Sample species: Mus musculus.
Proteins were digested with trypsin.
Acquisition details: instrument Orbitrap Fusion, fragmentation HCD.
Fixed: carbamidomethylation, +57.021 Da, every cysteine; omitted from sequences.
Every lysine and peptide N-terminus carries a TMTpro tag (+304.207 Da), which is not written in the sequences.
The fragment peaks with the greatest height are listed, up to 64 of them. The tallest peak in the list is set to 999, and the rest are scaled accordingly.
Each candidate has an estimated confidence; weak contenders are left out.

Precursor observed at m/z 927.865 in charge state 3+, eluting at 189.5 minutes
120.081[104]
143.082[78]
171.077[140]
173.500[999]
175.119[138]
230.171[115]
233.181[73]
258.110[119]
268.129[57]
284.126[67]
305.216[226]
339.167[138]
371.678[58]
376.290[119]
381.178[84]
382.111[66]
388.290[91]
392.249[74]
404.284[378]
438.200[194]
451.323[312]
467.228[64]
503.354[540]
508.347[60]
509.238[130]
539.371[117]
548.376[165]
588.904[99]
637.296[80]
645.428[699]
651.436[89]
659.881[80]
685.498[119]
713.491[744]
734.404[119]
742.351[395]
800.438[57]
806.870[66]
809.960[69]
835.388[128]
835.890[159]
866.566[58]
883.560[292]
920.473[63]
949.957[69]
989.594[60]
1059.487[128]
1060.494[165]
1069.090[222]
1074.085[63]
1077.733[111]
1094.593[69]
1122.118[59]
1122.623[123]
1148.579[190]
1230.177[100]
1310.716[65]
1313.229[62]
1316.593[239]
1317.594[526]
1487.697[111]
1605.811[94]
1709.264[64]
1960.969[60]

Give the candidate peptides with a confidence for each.
* SLGGDEGLDITQDVKPPK, firm, 99%

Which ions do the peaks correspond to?
305.216 [cleaved tag], 392.249 [b1], 451.323 [y1], 539.371 [y4²⁺], 548.376 [y2], 588.904 [y5²⁺], 645.428 [y3], 734.404 [b5], 920.473 [b7], 1069.090 [b15²⁺], 1077.733 [y4], 1148.579 [b9], 1605.811 [b13]

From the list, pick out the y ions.
y1, y2, y3, y4 and y5.

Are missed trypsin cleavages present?
No, none.

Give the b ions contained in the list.
b1, b5, b7, b9, b13 and b15.

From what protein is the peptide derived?
DNA replication complex GINS protein PSF1 (Gins1, Q9CZ15), residues 127 to 144.